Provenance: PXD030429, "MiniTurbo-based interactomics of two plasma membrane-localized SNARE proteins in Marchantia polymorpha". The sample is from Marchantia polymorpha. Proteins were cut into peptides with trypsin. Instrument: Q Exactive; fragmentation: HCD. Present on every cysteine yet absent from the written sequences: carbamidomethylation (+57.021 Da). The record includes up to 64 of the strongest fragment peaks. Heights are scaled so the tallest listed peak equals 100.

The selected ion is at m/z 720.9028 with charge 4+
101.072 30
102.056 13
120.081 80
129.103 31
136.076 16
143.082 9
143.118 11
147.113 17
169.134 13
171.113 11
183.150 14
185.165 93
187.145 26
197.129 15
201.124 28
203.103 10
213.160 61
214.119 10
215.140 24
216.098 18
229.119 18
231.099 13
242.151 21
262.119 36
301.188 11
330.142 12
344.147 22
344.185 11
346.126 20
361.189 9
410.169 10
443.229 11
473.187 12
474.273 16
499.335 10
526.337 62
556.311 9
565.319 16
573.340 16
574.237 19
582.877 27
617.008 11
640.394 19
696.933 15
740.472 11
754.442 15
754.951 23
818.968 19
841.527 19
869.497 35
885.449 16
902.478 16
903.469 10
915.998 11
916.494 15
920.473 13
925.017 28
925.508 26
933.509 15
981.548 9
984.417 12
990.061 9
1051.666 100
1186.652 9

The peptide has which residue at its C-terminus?
The residue is lysine (K).

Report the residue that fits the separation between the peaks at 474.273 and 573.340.
Spacing 99.067 -> valine (V), residue mass 99.068.

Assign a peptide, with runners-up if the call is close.
VLFNVNSQLQTEDIDIPLTQIRPVK - 0.99

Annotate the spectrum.
mz,ion
101.072,immonium Q
102.056,immonium E
120.081,immonium F
129.103,y1-H2O
147.113,y1
169.134,int(PV-CO)
185.165,a2
187.145,int(LT-CO)
197.129,int(PV)
201.124,int(DI-CO)
203.103,int(TE-CO)
213.160,b2
214.119,int(NV)
215.140,int(LT)
216.098,int(SQ)
229.119,int(DI)
231.099,int(TE)
242.151,int(QL)
262.119,int(FN)
330.142,int(NSQ)
344.147,int(DID)
346.126,int(TED)
361.189,int(FNV)
473.187,int(EDID)
474.273,b4
499.335,y4
526.337,y9++
556.311,b5-NH3
573.340,b5
582.877,y10++
640.394,y11++
696.933,y12++
740.472,y6
754.442,y13++
818.968,y14++
841.527,y7
869.497,y15++
885.449,b8-NH3
902.478,b8
925.017,y16-NH3++
933.509,y16++
981.548,y17-NH3++
990.061,y17++
1051.666,y9

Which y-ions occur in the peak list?
y1, y4, y6, y7, y9, y10, y11, y12, y13, y14, y15, y16 and y17.